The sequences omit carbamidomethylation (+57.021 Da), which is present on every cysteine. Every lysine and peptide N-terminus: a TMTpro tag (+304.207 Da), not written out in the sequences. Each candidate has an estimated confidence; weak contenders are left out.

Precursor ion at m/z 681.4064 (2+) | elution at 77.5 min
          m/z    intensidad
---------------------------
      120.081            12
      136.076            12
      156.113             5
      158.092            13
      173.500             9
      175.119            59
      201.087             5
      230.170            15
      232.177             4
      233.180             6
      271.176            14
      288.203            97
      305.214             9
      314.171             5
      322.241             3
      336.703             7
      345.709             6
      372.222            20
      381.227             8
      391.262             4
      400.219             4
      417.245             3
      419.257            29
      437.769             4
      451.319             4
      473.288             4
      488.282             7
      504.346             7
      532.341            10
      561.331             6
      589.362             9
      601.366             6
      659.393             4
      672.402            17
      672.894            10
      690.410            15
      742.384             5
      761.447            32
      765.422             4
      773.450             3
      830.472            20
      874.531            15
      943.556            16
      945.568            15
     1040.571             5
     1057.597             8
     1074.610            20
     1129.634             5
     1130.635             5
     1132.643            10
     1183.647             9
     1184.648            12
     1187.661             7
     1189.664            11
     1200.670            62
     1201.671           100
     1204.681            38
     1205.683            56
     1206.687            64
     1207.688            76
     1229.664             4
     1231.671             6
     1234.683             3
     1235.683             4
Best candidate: NLGTALAELR
ID confidence: 99%
Lower-ranked matches: n/a
Modified residues: only the fixed ones
Chemical formula: C53[13C]7H105N15[15N]2O18
Calculated monoisotopic mass: 1360.7999 Da
Error: -1.2 ppm
Cleavages seen: 9 of 9
What each peak is: 158.092 [y(1)-17]; 175.119 [y(1)]; 201.087 [int(AE)]; 271.176 [y(2)-17]; 288.203 [y(2)]; 305.214 [intact tag]; 314.171 [int(LAE)]; 336.703 [y(6)^2+]; 391.262 [a(1)]; 400.219 [y(3)-17]; 417.245 [y(3)]; 419.257 [b(1)]; 488.282 [y(4)]; 504.346 [a(2)]; 532.341 [b(2)]; 589.362 [b(3)]; 601.366 [y(5)]; 672.402 [y(6)]; 672.894 [precursor-17^2+]; 690.410 [b(4)]; 761.447 [b(5)]; 773.450 [y(7)]; 830.472 [y(8)]; 874.531 [b(6)]; 943.556 [y(9)]; 945.568 [b(7)]; 1074.610 [b(8)]

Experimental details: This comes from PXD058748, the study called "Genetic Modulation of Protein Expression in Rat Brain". The analysed material came from Rattus norvegicus. Proteins were proteolysed with trypsin. The measurements used Orbitrap Fusion as the mass spectrometer and HCD for fragmentation.